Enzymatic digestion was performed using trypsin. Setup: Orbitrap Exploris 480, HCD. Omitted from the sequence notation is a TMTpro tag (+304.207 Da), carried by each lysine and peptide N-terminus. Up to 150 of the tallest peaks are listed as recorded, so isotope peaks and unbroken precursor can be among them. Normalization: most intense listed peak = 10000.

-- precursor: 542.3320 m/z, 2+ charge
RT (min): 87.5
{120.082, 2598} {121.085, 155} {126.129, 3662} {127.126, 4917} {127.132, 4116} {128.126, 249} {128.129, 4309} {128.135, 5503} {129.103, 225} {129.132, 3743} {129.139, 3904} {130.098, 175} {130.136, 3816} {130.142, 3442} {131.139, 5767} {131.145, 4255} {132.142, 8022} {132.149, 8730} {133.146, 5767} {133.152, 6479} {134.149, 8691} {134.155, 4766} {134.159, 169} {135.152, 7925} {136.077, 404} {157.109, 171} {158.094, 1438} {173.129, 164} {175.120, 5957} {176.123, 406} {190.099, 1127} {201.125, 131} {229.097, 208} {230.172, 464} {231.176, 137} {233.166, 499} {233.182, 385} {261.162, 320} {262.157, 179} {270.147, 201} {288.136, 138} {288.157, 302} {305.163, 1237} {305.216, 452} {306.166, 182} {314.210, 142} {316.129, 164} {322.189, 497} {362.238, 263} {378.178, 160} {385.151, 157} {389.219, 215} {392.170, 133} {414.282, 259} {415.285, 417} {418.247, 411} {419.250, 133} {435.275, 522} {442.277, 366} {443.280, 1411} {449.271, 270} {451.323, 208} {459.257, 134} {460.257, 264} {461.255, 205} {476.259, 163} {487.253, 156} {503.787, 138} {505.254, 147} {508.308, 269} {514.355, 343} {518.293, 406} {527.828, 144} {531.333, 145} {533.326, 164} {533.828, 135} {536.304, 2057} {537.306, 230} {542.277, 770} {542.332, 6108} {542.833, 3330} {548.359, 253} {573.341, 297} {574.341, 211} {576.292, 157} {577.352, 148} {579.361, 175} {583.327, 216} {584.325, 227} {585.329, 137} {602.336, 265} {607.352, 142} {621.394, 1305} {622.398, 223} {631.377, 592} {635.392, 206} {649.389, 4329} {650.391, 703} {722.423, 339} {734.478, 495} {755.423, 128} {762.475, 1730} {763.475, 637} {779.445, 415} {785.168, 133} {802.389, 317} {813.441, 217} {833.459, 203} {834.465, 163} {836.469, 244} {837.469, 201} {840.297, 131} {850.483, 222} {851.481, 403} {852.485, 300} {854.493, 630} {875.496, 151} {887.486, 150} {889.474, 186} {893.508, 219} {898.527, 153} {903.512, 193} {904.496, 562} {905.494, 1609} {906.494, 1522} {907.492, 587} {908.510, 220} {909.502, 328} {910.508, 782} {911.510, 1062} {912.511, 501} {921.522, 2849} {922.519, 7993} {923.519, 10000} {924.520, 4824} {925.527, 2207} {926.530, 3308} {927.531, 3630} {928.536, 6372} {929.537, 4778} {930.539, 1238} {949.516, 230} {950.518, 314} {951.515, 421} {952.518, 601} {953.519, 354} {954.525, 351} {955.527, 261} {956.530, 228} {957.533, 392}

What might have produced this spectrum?
GSSLLFR
Match confidence: 0.99
Competing matches: none

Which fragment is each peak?
120.082 = F immonium; 121.085 = F immonium isotope; 126.129 = tag reporter; 127.126 = tag reporter; 127.132 = tag reporter; 128.126 = tag reporter; 128.129 = tag reporter; 128.135 = tag reporter; 129.132 = tag reporter; 129.139 = tag reporter; 130.136 = tag reporter; 130.142 = tag reporter; 131.139 = tag reporter; 131.145 = tag reporter; 132.142 = tag reporter; 132.149 = tag reporter; 133.146 = tag reporter; 133.152 = tag reporter; 134.149 = tag reporter; 134.155 = tag reporter; 134.159 = tag reporter; 135.152 = tag reporter; 157.109 = y1-H2O; 158.094 = y1-NH3; 175.120 = y1; 176.123 = y1 isotope; 270.147 = internal SSL-H2O; 288.157 = internal SSL; 305.163 = y2-NH3; 305.216 = whole tag; 306.166 = y2-NH3 isotope; 314.210 = internal SLL; 322.189 = y2; 362.238 = b1; 418.247 = y3-NH3; 419.250 = y3-NH3 isotope; 435.275 = y3; 449.271 = b2; 508.308 = a3; 518.293 = b3-H2O; 531.333 = y4-NH3; 533.326 = prec-H2O++; 533.828 = prec-H2O++ isotope; 536.304 = b3; 537.306 = b3 isotope; 542.332 = prec++; 542.833 = prec++ isotope; 548.359 = y4; 621.394 = a4; 622.398 = a4 isotope; 631.377 = b4-H2O; 635.392 = y5; 649.389 = b4; 650.391 = b4 isotope; 722.423 = y6; 734.478 = a5; 762.475 = b5; 763.475 = b5 isotope